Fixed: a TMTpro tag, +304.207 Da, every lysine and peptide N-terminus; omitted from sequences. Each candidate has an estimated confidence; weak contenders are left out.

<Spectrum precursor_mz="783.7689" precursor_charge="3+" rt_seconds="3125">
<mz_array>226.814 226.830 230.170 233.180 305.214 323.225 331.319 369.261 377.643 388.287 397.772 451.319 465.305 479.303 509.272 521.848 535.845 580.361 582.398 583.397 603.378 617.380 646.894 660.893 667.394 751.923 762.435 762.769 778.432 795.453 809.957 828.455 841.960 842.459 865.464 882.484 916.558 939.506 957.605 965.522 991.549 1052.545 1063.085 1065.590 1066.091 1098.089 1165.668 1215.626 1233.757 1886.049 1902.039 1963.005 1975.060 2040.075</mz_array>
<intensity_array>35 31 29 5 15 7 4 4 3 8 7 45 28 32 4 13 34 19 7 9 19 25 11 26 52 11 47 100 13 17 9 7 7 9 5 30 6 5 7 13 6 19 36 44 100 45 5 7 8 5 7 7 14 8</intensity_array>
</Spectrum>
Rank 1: KGYLYSM[Oxidation]SQSEK
ID confidence: almost certain
Other candidates: nothing close
Molecular formula: C86[13C]21H172N18[15N]6O31S
Monoisotopic mass: 2348.2868 Da
Precursor mass error: -0.8 ppm
Explained intensity: 48%
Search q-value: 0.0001
Protein: Poxvirus G6 (Bd3605, Q6MHE4)
Neutral mass: 2348.285 Da
Stretches of unproven order: none
Peaks accounted for: 305.214 cleaved tag, 369.261 b_1++, 397.772 b_2++, 451.319 y_1, 479.303 b_3++, 535.845 b_4++, 580.361 y_2, 617.380 b_5++, 660.893 b_6++, 667.394 y_3, 762.435 precursor-CH4SO+++, 762.769 precursor-CH4SO+++ isotope, 778.432 y_4-NH3, 795.453 y_4, 841.960 b_9++, 842.459 b_9++ isotope, 865.464 y_5-NH3, 882.484 y_5, 957.605 b_3, 965.522 y_6-CH4SO, 1233.757 b_5

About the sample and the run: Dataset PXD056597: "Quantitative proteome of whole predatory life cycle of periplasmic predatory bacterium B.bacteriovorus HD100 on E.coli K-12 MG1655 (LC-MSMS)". The biological material was derived from Bdellovibrio bacteriovorus HD100. Sample conditions: strain: HD100 and K-12 MG1655; material: cell pellet; genotype: wild type; medium: Ca/HEPES buffer. Proteolysis: trypsin. Mass spectrometer: Orbitrap Fusion Lumos.